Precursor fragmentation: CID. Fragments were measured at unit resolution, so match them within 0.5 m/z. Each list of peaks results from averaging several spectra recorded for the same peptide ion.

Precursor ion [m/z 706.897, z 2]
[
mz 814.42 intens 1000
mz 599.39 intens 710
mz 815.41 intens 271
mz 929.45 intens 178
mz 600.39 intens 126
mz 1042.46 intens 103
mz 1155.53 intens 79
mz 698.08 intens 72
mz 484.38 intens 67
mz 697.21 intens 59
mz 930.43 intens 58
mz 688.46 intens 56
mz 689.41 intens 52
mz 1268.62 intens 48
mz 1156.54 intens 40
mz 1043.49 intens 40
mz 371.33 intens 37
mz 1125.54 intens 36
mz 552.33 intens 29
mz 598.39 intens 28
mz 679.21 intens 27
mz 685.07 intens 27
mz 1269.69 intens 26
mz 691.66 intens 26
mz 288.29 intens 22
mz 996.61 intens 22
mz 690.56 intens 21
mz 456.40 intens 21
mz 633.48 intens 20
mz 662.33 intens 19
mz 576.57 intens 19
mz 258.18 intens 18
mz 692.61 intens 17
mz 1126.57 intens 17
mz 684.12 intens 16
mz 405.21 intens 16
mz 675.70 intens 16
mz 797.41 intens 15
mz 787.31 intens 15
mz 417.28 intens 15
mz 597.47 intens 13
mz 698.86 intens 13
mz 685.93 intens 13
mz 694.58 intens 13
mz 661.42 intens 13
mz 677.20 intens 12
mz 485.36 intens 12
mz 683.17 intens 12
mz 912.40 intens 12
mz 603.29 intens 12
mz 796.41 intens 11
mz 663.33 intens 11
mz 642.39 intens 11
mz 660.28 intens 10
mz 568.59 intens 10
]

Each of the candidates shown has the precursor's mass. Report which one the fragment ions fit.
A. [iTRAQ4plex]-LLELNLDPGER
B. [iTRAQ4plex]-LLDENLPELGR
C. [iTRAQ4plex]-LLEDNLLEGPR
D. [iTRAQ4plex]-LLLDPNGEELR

[iTRAQ4plex]-LLLDPNGEELR, candidate D.

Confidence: 99%
Assignments: y7 at 814.42, b4 at 599.39, y7 13C at 815.41, y8 at 929.45, b4 13C at 600.39, y9 at 1042.46, y10 at 1155.53, p-H2O++ at 698.08, b3 at 484.38, y8 13C at 930.43, y10 13C at 1156.54, y9 13C at 1043.49, b2 at 371.33, b9 at 1125.54, y2 at 288.29, b8 at 996.61, a3 at 456.40, b9 13C at 1126.57, y3 at 417.28, b3 13C at 485.36